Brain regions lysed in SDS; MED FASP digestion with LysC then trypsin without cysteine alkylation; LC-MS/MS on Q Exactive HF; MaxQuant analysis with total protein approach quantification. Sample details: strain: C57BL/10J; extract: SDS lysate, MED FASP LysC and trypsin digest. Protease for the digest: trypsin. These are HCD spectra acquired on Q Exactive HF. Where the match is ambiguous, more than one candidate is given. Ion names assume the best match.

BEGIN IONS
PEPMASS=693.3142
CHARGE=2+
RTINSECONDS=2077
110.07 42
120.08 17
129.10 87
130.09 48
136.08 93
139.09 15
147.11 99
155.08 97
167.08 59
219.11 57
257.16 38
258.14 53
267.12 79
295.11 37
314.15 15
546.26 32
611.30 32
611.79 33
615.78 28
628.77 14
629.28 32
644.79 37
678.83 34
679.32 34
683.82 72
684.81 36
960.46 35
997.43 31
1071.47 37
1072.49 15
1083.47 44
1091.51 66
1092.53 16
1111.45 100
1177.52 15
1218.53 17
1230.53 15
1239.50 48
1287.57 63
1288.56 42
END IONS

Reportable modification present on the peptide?
No, nothing to report.

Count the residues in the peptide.
It contains 11 residues.

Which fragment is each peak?
y1-H2O: 129.10
y1-NH3: 130.09
Y immonium: 136.08
y1: 147.11
y2-H2O: 257.16
y2-NH3: 258.14
a2: 267.12
b2: 295.11
y9++: 546.26
y10++: 611.79
prec-NH3++: 684.81
y8: 960.46
y9: 1091.51
b9: 1111.45
b10: 1239.50

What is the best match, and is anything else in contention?
YMMVDRAEDQK
Confidence in the match: 0.99

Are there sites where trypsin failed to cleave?
The peptide has 1, after R6.

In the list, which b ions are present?
b2, b9 and b10.